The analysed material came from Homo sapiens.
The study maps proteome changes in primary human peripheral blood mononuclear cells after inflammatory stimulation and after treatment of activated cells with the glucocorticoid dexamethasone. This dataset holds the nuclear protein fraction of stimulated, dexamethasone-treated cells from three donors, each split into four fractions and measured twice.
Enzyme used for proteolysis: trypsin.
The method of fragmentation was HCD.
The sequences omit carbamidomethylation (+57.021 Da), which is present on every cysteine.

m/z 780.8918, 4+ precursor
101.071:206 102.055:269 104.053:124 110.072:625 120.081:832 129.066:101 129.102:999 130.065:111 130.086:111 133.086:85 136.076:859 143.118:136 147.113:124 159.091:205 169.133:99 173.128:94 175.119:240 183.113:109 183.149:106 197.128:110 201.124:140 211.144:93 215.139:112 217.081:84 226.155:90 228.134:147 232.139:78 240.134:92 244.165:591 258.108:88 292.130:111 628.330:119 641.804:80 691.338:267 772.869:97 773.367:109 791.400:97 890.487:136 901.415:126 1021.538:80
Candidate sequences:
1. HKNSQLDKN(deam)SEVYQEVQAMFDTLGIPK - very weak
2. HKN(deam)SQLDKNSEVYQEVQAMFDTLGIPK - very weak
3. HKNSQ(deam)LDKNSEVYQEVQAMFDTLGIPK - very weak
Too few site-determining ions to place the modification firmly.
Protein match: Protein FAM98B (FAM98B, Q52LJ0) | Protein positions: 135-161
Annotation, assuming the first: {"147.113": "y1", "244.165": "y2", "1021.538": "y9", "641.804": "b11^2", "691.338": "b12^2", "772.869": "b13^2", "901.415": "b15^2", "129.102": "y1-18", "130.086": "y1-17", "226.155": "y2-18", "183.149": "int IP-28", "197.128": "int TL-18", "211.144": "int IP", "215.139": "int TL", "217.081": "int SE", "228.134": "int VQ", "258.108": "int QE", "292.130": "int YQ", "101.071": "Imm-Q", "102.055": "Imm-E", "104.053": "Imm-M", "110.072": "Imm-H", "120.081": "Imm-F", "136.076": "Imm-Y", "773.367": "b13^2 M+1"}